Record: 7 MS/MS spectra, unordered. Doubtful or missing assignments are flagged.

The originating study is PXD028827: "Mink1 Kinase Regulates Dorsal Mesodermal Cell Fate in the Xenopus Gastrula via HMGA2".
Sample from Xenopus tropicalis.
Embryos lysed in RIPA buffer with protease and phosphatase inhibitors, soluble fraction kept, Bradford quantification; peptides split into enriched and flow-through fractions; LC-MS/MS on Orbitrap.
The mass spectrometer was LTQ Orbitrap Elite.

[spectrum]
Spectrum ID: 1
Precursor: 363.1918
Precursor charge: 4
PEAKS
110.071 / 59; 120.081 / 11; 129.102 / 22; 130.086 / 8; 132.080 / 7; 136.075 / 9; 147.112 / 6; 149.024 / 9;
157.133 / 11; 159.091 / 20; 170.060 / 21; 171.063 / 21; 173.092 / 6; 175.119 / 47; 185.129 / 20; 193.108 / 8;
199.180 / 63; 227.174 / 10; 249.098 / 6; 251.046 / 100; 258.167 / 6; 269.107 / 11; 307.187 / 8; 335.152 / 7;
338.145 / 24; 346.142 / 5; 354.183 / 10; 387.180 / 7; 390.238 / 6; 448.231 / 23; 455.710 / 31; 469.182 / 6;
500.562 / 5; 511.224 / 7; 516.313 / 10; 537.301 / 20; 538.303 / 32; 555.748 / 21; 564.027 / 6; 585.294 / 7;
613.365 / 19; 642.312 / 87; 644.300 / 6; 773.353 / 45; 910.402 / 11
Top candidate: LLLAEHMGHLC(+57.02)R
Match confidence: 0.99
Peak identities: y5 642.312 | a2 199.180 | Imm-H 110.071 | y1 175.119 | y6 773.353 | y7 2+ 455.710 | int. AEH 338.145 | y3 448.231 | y9 2+ 555.748 | int. LA 185.129 | int. HM 269.107 | int. LA-CO 157.133 | b2 227.174 | y4 585.294 | y8-H2O 2+ 511.224 | y6 2+ 387.180 | y2 335.152 | int. AEHM 469.182

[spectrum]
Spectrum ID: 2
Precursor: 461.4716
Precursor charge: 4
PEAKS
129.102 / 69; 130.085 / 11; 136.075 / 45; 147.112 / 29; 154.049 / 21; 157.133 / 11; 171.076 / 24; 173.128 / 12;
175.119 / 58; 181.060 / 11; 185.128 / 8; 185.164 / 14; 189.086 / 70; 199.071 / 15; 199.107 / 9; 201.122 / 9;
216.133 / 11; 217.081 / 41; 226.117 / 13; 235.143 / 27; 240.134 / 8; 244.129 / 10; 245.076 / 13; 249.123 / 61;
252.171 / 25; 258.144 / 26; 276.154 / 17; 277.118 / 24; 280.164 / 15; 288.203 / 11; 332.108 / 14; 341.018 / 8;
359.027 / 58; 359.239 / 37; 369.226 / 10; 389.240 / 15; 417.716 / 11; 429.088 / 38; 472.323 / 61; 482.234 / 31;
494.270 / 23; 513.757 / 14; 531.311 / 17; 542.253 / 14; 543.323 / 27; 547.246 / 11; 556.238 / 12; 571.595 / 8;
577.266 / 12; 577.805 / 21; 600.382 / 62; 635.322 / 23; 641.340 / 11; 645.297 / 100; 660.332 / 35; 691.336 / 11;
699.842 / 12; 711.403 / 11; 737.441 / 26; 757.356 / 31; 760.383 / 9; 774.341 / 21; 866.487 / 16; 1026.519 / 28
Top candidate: ISEDEDKC(+57.02)EHQLALR
Match confidence: 0.99
Peak identities: y5 600.382 | y4 472.323 | y1 175.119 | y3 359.239 | y12 2+ 757.356 | y8 1026.519 | y6 737.441 | y10 2+ 635.322 | y9 2+ 577.805 | y7 866.487 | int. SED 332.108 | y8 2+ 513.757 | y14 3+ 577.266 | a2 173.128 | y11 2+ 699.842 | y2 288.203 | y11-NH3 2+ 691.336 | y6 2+ 369.226 | b2 201.122

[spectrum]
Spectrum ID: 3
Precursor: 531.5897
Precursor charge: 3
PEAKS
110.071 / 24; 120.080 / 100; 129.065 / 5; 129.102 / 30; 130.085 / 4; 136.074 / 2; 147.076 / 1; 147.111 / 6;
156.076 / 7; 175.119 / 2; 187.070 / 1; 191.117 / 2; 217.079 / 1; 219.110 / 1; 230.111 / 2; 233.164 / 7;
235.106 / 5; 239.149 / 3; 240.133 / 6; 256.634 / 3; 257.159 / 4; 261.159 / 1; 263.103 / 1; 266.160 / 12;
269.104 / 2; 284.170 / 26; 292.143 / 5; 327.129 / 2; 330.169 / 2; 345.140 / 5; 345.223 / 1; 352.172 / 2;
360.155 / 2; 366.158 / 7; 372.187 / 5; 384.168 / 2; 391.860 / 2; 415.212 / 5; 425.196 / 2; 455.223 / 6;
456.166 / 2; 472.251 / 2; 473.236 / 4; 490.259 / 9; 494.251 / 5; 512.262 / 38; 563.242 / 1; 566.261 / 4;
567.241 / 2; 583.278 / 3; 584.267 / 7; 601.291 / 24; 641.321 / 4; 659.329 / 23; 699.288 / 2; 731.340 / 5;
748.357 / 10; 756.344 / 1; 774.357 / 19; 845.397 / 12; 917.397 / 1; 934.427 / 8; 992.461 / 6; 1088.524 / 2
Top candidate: KQN(+0.98)TQFADFPMHK
Match confidence: 0.95
Peak identities: b2-H2O 2+ 120.080 | y4 512.262 | y1-H2O 129.102 | y2 284.170 | Imm-H 110.071 | b5 601.291 | y5 659.329 | y6 774.357 | y7 845.397 | y2-H2O 266.160 | b6 748.357 | b8 934.427 | int. PMH 366.158 | b5-NH3 584.267 | b4-H2O 455.223 | b2-NH3 240.133 | y8 992.461 | y1 147.111 | b5-H2O 2+ 292.143 | y4-H2O 494.251 | b6-NH3 731.340 | int. QN(+0.98)T 345.140 | int. DF-CO 235.106 | b3 372.187 | y3 415.212 | b4 473.236 | y1-NH3 130.085 | b2 257.159 | y4 2+ 256.634 | b2-H2O 239.149 | b5-H2O 583.278 | int. QN(+0.98)T-H2O 327.129 | int. MH 269.104 | int. DFP 360.155 | int. FA-CO 191.117 | int. TQ 230.111 | y5 2+ 330.169 | int. AD 187.070 | y6-H2O 756.344 | b8-NH3 917.397 | int. DF 263.103 | int. N(+0.98)T 217.079 | int. FA 219.110

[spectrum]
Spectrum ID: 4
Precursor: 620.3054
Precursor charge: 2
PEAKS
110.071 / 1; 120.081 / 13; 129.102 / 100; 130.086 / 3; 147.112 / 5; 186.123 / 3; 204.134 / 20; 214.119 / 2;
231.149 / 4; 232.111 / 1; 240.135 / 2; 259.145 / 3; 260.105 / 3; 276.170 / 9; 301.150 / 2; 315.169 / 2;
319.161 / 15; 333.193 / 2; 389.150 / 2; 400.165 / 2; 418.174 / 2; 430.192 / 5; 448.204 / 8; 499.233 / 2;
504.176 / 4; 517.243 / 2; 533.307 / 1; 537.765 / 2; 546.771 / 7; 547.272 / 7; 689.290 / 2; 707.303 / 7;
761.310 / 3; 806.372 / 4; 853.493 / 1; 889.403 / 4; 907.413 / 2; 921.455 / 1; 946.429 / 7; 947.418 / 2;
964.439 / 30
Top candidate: FKGTVC(+57.02)VEN(+0.98)GK
Match confidence: 0.99
Peak identities: y1-H2O 129.102 | y9 964.439 | y2 204.134 | y3 319.161 | Imm-F 120.081 | b2 276.170 | y4 448.204 | y6 707.303 | y9-H2O 946.429 | y5 547.272 | y10 2+ 546.771 | y1 147.112 | y4-H2O 430.192 | y7 806.372 | y8-H2O 889.403 | int. C(+57.02)VEN(+0.98) 504.176 | b2-NH3 259.145 | y2-H2O 186.123 | int. VC(+57.02) 260.105 | y1-NH3 130.086 | y8 907.413 | y9-NH3 947.418 | int. C(+57.02)VE 389.150 | y10-H2O 2+ 537.765 | int. GTVC(+57.02) 418.174 | b3 333.193 | y3-H2O 301.150 | y6-H2O 689.290 | b8 921.455 | b5 533.307 | int. VC(+57.02)-CO 232.111

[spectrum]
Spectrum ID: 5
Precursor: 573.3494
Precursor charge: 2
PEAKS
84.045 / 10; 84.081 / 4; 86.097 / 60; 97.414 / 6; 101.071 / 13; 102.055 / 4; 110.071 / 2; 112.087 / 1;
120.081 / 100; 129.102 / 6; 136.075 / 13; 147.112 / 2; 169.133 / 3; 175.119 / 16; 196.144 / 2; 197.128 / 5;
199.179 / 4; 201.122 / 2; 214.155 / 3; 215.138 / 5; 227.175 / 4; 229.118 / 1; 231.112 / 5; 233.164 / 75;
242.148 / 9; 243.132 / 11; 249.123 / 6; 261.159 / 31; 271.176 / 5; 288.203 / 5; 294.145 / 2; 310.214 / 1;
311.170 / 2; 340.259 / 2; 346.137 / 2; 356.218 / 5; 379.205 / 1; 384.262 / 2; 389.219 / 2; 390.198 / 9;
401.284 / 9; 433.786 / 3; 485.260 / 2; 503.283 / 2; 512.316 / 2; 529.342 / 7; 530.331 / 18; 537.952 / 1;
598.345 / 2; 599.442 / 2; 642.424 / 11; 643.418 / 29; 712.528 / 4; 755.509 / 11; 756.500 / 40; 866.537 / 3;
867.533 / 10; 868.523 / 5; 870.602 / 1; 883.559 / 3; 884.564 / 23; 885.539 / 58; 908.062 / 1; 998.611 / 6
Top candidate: FLQ(+0.98)LIQ(+0.98)LLR
Match confidence: 0.99
Peak identities: Imm-F 120.081 | a2 233.164 | Imm-L/I 86.097 | y7 885.539 | y6 756.500 | b2 261.159 | y5 643.418 | y4 530.331 | y1 175.119 | int. LQ(+0.98) 243.132 | b3 390.198 | y3 401.284 | y8 998.611 | int. LQ(+0.98)-CO 215.138 | y7-NH3 868.523 | y2-NH3 271.176 | int. LQ(+0.98)L 356.218 | y2 288.203 | int. LI 227.175 | int. LI-CO 199.179 | int. Q(+0.98)LIQ(+0.98) 485.260 | y4-H2O 512.316 | b4 503.283 | y3-NH3 384.262 | b5-H2O 598.345 | Imm-R-NH3 112.087

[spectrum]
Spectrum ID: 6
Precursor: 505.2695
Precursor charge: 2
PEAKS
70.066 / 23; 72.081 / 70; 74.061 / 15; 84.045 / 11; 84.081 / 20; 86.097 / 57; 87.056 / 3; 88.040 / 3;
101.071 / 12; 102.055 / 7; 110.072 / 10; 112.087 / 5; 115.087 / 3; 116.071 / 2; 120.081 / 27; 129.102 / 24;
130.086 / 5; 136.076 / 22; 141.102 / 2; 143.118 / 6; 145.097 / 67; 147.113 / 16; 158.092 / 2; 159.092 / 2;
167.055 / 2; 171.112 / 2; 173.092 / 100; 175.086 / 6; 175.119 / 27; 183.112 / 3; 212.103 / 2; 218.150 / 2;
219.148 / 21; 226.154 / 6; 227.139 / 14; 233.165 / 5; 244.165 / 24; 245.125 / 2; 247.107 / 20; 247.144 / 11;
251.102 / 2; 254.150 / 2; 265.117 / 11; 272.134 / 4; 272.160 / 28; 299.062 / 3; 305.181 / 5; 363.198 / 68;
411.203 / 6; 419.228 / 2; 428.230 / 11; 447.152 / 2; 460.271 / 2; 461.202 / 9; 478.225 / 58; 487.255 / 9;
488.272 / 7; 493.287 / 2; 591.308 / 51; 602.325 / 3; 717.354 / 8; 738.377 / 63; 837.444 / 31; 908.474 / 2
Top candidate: TAVFIN(+0.98)TSR
Match confidence: 0.99
Peak identities: b2 173.092 | Imm-V 72.081 | y3 363.198 | a2 145.097 | y6 738.377 | y4 478.225 | Imm-L/I 86.097 | y5 591.308 | y7 837.444 | b3 272.160 | y1 175.119 | Imm-F 120.081 | a3 244.165 | int. VF-CO 219.148 | a1 74.061 | int. VF 247.144 | y4-NH3 461.202 | int. AV-CO 143.118 | Imm-R-NH3 112.087 | int. AV 171.112 | y2-NH3 245.125 | y8 908.474 | b4 419.228 | y1-NH3 158.092 | b3-H2O 254.150

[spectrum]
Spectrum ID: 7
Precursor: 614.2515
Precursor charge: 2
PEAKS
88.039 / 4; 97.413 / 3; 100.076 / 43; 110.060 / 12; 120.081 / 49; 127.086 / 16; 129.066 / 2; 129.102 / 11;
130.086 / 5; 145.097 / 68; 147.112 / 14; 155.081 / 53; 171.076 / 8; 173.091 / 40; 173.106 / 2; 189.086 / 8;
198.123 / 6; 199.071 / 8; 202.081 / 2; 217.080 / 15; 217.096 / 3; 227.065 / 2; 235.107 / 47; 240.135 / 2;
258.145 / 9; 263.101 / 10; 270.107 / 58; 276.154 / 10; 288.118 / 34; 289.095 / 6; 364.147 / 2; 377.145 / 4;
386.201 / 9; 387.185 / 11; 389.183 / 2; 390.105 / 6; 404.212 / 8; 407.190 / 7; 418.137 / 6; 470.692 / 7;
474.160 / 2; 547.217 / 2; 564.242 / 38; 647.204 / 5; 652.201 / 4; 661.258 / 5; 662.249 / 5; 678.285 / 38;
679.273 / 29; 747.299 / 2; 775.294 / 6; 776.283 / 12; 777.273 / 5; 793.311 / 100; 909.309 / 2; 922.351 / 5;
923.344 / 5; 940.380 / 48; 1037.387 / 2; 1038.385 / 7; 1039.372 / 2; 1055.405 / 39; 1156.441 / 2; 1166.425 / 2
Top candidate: ATDFNN(+0.98)C(+57.02)QEK
Match confidence: 0.65
Not ruled out: ATDFN(+0.98)NC(+57.02)QEK 0.30
Peak identities (best match): y6 793.311 | a2 145.097 | b3-H2O 270.107 | b2-H2O 155.081 | Imm-F 120.081 | y7 940.380 | int. DF-CO 235.107 | b2 173.091 | y8 1055.405 | y4 564.242 | b3 288.118 | y5 679.273 | int. TD 217.080 | y1 147.112 | y6-NH3 776.283 | y3-NH3 387.185 | y1-H2O 129.102 | y2 276.154 | int. DF 263.101 | y3-H2O 386.201 | y2-H2O 258.145 | int. TD-CO 189.086 | int. TD-H2O 199.071 | y3 404.212 | y8-NH3 1038.385 | y7 2+ 470.692 | y6-H2O 775.294 | int. NN(+0.98)C(+57.02) 390.105 | int. C(+57.02)Q 289.095 | int. C(+57.02)QE 418.137 | y5-H2O 661.258 | y7-NH3 923.344 | y1-NH3 130.086 | Imm-D 88.039 | int. DFN 377.145 | y4-NH3 547.217 | y8-H2O 1037.387 | int. TDF 364.147 | y8-NH3 isotope 1039.372